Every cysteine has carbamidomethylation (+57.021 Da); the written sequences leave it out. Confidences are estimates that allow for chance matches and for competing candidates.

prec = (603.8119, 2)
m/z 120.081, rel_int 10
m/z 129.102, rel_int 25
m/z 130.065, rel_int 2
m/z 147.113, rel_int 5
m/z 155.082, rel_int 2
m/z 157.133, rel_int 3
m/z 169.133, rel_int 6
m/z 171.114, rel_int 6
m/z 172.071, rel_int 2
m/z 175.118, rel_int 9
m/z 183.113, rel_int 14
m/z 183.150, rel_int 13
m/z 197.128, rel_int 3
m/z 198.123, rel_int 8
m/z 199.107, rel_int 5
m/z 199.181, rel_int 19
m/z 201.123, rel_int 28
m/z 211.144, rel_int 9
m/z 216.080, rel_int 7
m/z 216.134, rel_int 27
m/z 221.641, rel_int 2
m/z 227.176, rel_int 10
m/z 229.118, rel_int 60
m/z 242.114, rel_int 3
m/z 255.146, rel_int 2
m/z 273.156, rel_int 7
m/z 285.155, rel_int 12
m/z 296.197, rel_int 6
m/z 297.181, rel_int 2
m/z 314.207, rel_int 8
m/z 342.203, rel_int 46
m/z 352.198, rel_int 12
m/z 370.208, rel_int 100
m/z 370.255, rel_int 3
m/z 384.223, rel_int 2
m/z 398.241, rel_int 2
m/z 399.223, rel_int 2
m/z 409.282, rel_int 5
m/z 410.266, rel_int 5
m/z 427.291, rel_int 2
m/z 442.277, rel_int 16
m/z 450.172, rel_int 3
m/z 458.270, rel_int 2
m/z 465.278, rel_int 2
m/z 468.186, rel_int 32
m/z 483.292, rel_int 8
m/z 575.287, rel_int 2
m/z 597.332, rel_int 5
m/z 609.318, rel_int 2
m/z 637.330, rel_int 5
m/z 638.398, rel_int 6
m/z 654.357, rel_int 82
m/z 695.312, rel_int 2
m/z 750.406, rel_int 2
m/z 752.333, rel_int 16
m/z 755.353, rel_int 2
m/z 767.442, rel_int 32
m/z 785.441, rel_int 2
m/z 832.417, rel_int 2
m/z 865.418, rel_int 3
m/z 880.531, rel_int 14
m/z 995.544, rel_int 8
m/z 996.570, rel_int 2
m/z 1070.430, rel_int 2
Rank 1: LDLLGNLPGS(ph)K, very strong
Modified residues: phosphorylation on S10
Formula: C50H88N13O19P
Mass error: +2.9 ppm
Backbone bonds with an ion: 6 of 10
Protein match: Proliferation marker protein Ki-67 (MKI67, P46013)
Species: Homo sapiens
Fragment annotation: 147.113: y1 | 468.186: y4 | 695.312: y6 | 752.333: y7 | 865.418: y8 | 229.118: b2 | 342.203: b3 | 129.102: y1-18 | 216.134: y2-98 | 273.156: y3-98 | 370.208: y4-98 | 450.172: y4-18 | 483.292: y5-98 | 597.332: y6-98 | 654.357: y7-98 | 767.442: y8-98 | 384.223: y8-98^2 | 880.531: y9-98 | 995.544: y10-98 | 609.318: b6-17 | 201.123: a2 | 314.207: a3 | 155.082: int. PG | 171.114: int. LG | 172.071: int. GN | 183.150: int. LP-28 | 199.181: int. LL-28 | 211.144: int. LP | 227.176: int. LL | 285.155: int. LGN | 398.241: int. LLGN | 399.223: int. DLLG

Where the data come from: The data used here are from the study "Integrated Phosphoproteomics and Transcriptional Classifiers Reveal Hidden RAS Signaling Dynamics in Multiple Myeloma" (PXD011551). Biological source: Homo sapiens. Conditions of this sample: health: multiple myeloma; strain: MM.1S; extract: phosphopeptide enrichment (Fe3+-IMAC). The peptides come from proteins digested with trypsin. Instrument = Q Exactive Plus; fragmentation = HCD.